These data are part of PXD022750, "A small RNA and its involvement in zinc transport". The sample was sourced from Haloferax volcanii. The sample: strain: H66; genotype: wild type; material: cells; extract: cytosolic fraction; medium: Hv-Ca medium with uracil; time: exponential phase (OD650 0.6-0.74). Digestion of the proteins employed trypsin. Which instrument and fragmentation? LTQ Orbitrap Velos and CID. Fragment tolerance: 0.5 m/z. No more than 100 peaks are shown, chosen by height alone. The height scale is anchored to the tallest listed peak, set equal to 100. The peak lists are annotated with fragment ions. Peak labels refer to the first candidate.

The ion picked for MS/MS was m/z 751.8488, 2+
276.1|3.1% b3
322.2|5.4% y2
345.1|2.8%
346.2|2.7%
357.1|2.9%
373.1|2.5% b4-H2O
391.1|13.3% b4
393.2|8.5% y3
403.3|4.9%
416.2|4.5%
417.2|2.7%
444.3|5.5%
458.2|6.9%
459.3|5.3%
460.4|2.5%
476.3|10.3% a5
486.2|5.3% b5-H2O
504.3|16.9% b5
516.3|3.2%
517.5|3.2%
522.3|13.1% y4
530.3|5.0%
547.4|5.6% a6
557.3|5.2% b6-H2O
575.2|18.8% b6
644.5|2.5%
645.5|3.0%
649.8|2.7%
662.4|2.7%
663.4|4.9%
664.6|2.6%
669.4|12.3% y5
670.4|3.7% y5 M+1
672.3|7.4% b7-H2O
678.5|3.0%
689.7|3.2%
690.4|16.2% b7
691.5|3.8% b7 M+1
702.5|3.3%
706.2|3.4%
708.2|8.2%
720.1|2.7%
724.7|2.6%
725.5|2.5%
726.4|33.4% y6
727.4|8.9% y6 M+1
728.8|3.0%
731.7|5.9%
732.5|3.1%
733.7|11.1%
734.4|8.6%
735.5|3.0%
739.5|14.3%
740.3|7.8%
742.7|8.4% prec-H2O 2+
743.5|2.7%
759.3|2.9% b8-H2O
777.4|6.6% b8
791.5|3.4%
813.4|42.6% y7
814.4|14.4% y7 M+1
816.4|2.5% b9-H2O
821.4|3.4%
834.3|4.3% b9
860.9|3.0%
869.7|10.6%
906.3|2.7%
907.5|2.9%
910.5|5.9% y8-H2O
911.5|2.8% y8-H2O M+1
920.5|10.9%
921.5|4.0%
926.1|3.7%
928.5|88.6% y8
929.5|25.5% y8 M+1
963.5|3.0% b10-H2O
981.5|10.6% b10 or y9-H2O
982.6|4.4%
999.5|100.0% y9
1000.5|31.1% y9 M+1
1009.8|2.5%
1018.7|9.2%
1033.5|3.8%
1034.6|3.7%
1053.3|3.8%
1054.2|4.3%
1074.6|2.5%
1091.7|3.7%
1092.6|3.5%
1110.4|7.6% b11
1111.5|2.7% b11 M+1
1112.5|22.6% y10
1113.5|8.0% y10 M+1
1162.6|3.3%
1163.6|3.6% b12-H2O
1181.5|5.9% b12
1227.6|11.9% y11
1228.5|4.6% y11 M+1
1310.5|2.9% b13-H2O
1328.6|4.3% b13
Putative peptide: FGADLADSGFEAFR (prob. 0.99)
Modifications: none
Molecular formula: C68H95N17O22
Bonds covered: 11 of 13
Precursor neutral mass: 1501.683 Da